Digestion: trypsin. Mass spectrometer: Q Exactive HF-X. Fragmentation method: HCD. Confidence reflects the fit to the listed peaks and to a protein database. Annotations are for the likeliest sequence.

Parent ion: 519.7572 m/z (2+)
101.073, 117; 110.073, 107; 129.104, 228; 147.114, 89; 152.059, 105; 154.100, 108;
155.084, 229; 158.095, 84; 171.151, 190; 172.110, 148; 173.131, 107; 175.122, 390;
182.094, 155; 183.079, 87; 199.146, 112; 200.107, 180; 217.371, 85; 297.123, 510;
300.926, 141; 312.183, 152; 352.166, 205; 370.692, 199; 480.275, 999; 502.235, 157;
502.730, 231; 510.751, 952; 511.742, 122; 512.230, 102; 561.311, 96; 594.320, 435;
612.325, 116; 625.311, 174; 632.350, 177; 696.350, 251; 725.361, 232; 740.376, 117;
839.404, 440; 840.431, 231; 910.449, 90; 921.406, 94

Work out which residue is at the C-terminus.
Residue: arginine (R).

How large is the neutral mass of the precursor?
1037.500 Da. Working: subtract the proton mass 1.00728 from the m/z, then multiply by 2.

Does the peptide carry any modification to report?
No, none.

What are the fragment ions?
101.073  a1
110.073  immonium H
158.095  y1-17
172.110  a2
175.122  y1
182.094  b2-18
183.079  b2-17
200.107  b2
297.123  b3-17
312.183  y2
480.275  y4
510.751  prec-18^2+
594.320  y5
725.361  y6
839.404  y7
910.449  y8

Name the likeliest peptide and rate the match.
QANMNPAHR
Confidence in the match: high, 99%

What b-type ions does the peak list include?
b2.

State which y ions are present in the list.
y1, y2, y4, y5, y6, y7 and y8.